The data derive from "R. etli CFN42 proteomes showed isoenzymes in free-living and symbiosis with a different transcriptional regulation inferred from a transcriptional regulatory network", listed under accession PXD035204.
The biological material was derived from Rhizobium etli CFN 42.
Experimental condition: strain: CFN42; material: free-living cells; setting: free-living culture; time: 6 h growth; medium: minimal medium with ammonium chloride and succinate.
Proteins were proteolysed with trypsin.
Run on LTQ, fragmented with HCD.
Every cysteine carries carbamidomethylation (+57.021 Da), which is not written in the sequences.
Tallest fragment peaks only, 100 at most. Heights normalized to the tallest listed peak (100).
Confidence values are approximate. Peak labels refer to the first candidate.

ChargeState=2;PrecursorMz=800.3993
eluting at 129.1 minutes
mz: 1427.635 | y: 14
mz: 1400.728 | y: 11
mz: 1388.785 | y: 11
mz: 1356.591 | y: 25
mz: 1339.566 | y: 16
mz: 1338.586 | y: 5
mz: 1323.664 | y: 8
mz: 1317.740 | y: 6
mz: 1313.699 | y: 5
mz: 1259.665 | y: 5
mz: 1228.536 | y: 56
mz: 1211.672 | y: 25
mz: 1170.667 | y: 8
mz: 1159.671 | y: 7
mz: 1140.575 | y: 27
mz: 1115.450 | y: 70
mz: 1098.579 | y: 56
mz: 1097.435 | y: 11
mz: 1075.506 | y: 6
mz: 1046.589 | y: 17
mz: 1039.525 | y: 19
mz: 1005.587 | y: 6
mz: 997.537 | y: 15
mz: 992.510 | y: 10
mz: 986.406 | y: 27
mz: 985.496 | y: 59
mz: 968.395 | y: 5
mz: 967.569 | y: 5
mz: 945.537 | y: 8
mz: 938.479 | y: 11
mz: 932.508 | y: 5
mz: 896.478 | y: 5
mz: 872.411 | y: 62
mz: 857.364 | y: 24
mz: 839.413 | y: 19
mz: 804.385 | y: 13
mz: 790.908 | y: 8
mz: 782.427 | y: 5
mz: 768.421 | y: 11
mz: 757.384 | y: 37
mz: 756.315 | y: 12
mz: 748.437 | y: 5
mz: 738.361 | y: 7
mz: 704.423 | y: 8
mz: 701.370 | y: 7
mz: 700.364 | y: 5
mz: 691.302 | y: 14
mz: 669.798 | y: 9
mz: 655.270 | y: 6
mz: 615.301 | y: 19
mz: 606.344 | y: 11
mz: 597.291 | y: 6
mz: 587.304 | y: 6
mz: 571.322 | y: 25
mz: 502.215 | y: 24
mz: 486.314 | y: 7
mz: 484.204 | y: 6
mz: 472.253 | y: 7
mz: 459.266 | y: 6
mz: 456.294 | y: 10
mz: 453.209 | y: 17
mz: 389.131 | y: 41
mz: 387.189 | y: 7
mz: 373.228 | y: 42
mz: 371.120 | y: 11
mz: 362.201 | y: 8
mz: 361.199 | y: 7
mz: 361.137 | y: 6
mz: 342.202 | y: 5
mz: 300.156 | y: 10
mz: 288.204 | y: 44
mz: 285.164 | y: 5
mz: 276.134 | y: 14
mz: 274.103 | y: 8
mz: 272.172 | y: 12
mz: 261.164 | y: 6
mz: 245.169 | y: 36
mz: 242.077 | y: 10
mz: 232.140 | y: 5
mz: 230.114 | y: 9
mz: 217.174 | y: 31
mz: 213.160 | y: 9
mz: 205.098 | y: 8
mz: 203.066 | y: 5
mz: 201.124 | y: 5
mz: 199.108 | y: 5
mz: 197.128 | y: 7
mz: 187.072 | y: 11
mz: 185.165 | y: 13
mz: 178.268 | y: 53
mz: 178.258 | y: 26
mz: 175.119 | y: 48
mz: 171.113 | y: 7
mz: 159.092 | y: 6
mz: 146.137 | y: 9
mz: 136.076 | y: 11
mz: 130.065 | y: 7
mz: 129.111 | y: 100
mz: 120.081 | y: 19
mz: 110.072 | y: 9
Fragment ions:
- y1 +R, 175.119
- y2 +I, 288.204
- y5 +PAD, 571.322
- y6 +E, 700.364
- y7 +G, 757.384
- y8 +N[+0.9840], 872.411
- y9 +I, 985.496
- y10 +L, 1098.579
- y11 +I, 1211.672
- b2 +DS, 203.066
- b4 +GE, 389.131
- b5 +I, 502.215
- b6 +L, 615.301
- b3-H2O, 242.077
- b4-H2O, 371.120
- b5-H2O, 484.204
- b6-H2O, 597.291
- a4, 361.137
- a6, 587.304
- int(SGE), 274.103
- int(GEI), 300.156
- int(LIN[+0.9840]), 342.202
- int(SGEI), 387.189
Proposed sequence: DSGEILIN[+0.9840]GEPADIR
Confidence: 0.99
Mods: deamidation on N8 | Mass error: +3.3 ppm | Matched intensity: 32% | Bonds covered: 10 of 14 | Species: Rhizobium etli | Stretches of unproven order: D1-S2, G3-E4, P11-D13